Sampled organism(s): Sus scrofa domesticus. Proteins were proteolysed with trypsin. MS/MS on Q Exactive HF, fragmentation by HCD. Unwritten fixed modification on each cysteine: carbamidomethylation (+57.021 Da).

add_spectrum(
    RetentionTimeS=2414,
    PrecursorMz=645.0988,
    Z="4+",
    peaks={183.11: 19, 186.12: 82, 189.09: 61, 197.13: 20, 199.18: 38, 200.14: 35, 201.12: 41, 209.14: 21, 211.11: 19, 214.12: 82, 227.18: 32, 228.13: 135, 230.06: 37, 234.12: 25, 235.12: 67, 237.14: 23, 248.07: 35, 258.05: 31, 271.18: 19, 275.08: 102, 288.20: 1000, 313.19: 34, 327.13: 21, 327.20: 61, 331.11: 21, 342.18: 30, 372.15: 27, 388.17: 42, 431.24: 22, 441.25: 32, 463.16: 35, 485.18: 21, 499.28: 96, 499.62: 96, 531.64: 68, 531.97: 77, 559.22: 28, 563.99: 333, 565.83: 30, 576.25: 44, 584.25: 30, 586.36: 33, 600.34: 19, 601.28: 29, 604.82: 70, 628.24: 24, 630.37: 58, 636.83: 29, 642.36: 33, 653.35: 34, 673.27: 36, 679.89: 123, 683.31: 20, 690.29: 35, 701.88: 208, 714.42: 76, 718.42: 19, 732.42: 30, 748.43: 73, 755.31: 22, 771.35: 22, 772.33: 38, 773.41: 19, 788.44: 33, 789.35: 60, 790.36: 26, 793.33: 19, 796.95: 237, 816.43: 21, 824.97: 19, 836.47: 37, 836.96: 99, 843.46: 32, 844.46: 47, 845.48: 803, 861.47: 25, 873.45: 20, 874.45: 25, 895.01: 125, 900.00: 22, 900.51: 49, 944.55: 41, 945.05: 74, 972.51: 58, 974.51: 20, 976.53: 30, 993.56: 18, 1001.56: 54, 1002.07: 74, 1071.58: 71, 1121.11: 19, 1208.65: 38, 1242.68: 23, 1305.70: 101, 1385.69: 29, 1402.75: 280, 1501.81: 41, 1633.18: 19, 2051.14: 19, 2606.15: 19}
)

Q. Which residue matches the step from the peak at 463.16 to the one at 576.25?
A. A residue mass of 113.08, that of leucine or isoleucine (L/I), matches the observed gap of 113.09.

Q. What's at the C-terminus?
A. Arginine [R].

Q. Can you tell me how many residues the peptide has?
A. The peptide has 22 residues.

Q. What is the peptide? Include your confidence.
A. TSCNLNVVPPHVEFLRPLTDLR
Chance of being right: 0.99

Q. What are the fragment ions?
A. 288.20 = y2 +LR; 714.42 = y6; 565.83 = y9²⁺ +FLR; 630.37 = y10²⁺ +E; 679.89 = y11²⁺ +V; 748.43 = y12²⁺ +H; 499.28 = y12³⁺; 796.95 = y13²⁺ +P; 531.64 = y13³⁺; 845.48 = y14²⁺ +P; 563.99 = y14³⁺; 895.01 = y15²⁺ +V; 944.55 = y16²⁺ +V; 1001.56 = y17²⁺ +N; 189.09 = b2 +TS; 463.16 = b4 +CN; 576.25 = b5 +L; 690.29 = b6 +N; 789.35 = b7 +V; 271.18 = y2-NH3; 600.34 = y5-NH3; 1242.68 = y10-NH3; 788.44 = y13-NH3²⁺; 836.47 = y14-H2O²⁺; 836.96 = y14-NH3²⁺; 331.11 = b3-H2O; 559.22 = b5-NH3; 673.27 = b6-NH3; 771.35 = b7-H2O; 772.33 = b7-NH3; 601.28 = b11-H2O²⁺; 186.12 = internal-NV-CO; 197.13 = internal-VP; 200.14 = internal-NL-CO; 209.14 = internal-HV-CO; 214.12 = internal-NV; 228.13 = internal-NL; 230.06 = internal-SC-H2O; 235.12 = internal-PH; 237.14 = internal-HV; 248.07 = internal-SC; 275.08 = internal-CN; 313.19 = internal-NVV; 327.20 = internal-LNV; 342.18 = internal-NLN; 388.17 = internal-CNL; 431.24 = internal-VPPH; 441.25 = internal-NLNV; 499.62 = y12³⁺ isotope; 531.97 = y13³⁺ isotope; 945.05 = y16²⁺ isotope; 1002.07 = y17²⁺ isotope

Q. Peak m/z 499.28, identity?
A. mz=499.28; ion=y12³⁺; description=the last 12 residues (HVEFLRPLTDLR), charge 3+

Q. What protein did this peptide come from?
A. Titin (A0A480SN35), residues 7138 to 7159; number of other genes with the same peptide: 8.

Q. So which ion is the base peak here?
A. The signal at m/z 288.20 corresponds to y2, namely the last 2 residues (LR), charge 1+.